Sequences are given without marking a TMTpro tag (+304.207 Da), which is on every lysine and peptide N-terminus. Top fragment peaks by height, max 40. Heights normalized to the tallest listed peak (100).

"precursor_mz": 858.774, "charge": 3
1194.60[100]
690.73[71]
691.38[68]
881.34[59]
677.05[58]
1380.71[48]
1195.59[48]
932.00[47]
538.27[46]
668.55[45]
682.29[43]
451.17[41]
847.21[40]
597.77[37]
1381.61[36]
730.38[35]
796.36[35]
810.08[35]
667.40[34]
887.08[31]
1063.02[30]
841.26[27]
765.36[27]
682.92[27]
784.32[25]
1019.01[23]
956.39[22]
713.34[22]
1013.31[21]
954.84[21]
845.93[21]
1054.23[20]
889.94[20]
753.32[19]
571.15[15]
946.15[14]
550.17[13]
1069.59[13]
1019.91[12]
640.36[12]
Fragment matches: 451.17 y3 +EM(+15.99)R, 550.17 y4 +V, 713.34 y5 +Y, 784.32 y6 +A, 956.39 y8 +TA, 1069.59 y9 +I, 730.38 b4, 753.32 b11++, 1013.31 b16++, 887.08 b14-H2O++, 810.08 y14++ or b12++
Proposed peptide: QPTVPESLADYITAAYVEM(+15.99)R
Confidence: 90%
Mods: oxidation on M19
Molecular formula: C108[13C]7H181N25[15N]2O37S
Calculated monoisotopic mass: 2573.3008 Da
Explained intensity: 20%
Cleavages seen: 7 of 19
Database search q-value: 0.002
Protein match: DNA replication licensing factor MCM7 (Mcm7, Q61881)
Protein positions: 570-589
Species: Mus musculus
Order not fixed by the main ion series: Q1-V4, P5-Y11, T13-A14, E18-R20

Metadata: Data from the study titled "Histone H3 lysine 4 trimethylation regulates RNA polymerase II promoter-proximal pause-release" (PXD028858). The sample derives from Mus musculus. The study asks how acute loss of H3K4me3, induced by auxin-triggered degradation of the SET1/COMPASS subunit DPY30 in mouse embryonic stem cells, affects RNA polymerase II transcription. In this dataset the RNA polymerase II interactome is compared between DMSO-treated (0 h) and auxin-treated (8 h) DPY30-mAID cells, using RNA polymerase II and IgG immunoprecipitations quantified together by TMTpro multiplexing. Cell lysates immunoprecipitated with anti-RNAPII (8WG16) or IgG, on-bead trypsin/LysC digestion, TMTpro labelling, pooled, high-pH reversed-phase fractionation into 4 fractions plus unfractionated; nanoAcquity LC on Orbitrap Fusion Lumos. Sample details: strain: E14 embryonic stem cells, DPY30-mAID; material: cells; extract: immunoprecipitate; mixed conditions: vehicle (DMSO) 0 h and auxin 8 h; anti-RNA polymerase II and IgG control pull-downs. The enzyme used for digestion was trypsin. Recorded with CID fragmentation (instrument: Orbitrap Fusion Lumos). The fragment scans are low resolution (about ±0.5 m/z).